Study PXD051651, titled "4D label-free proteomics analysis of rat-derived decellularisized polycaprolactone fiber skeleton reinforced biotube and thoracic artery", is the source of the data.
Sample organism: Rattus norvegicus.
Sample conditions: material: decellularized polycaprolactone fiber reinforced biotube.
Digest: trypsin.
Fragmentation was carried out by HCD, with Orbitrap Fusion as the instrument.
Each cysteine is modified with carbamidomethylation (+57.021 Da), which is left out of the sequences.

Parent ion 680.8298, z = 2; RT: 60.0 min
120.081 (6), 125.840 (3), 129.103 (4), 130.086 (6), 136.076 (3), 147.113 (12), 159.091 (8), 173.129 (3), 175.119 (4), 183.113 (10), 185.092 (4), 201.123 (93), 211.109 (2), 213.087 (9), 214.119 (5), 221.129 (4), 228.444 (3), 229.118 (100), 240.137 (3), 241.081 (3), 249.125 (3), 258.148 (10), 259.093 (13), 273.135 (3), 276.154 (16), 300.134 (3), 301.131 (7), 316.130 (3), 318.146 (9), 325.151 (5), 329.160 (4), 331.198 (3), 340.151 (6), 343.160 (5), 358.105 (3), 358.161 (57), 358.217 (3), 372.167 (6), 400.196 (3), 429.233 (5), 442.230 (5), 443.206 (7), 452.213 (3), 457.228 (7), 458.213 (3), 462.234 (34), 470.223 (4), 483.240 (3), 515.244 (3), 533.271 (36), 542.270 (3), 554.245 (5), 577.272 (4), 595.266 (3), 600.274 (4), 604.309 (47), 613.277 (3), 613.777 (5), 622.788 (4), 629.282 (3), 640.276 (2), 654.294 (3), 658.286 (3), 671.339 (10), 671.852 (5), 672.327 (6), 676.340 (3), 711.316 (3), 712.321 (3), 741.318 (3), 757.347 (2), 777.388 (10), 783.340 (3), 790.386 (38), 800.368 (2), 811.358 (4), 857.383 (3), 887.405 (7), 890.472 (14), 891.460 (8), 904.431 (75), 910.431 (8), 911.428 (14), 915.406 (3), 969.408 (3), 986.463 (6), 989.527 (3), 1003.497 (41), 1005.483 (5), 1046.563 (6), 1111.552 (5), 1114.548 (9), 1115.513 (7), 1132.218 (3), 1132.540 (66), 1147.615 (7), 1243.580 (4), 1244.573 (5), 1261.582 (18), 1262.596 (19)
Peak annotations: 147.113 y1; 276.154 y2; 462.234 y3; 533.271 y4; 604.309 y5; 790.386 y6; 904.431 y7; 1003.497 y8; 1132.540 y9; 1261.582 y10; 229.118 b2; 358.161 b3; 457.228 b4; 757.347 b6; 129.103 y1-H2O; 130.086 y1-NH3; 258.148 y2-H2O; 887.405 y7-NH3; 986.463 y8-NH3; 1115.513 y9-NH3; 1243.580 y10-H2O; 622.788 y10-NH3++; 211.109 b2-H2O; 340.151 b3-H2O; 554.245 b5-NH3; 811.358 b7-NH3; 201.123 a2; 429.233 a4; 214.119 int VN; 241.081 int EE-H2O; 259.093 int EE; 273.135 int NW-CO; 301.131 int NW; 316.130 int WE; 325.151 int EVN-H2O; 329.160 int WAA; 343.160 int EVN; 372.167 int NWA; 400.196 int VNW; 443.206 int NWAA; 159.091 imm W; 1244.573 y10-H2O M+1; 1262.596 y10 M+1
Peptide: VEEVNWAAWEK 0.99
Mods: none | Error: -0.6 ppm | Matched intensity: 75% | Bonds covered: 10 of 10 | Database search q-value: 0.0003 | Protein's organism: Rattus norvegicus | Measured neutral mass: 1359.645 Da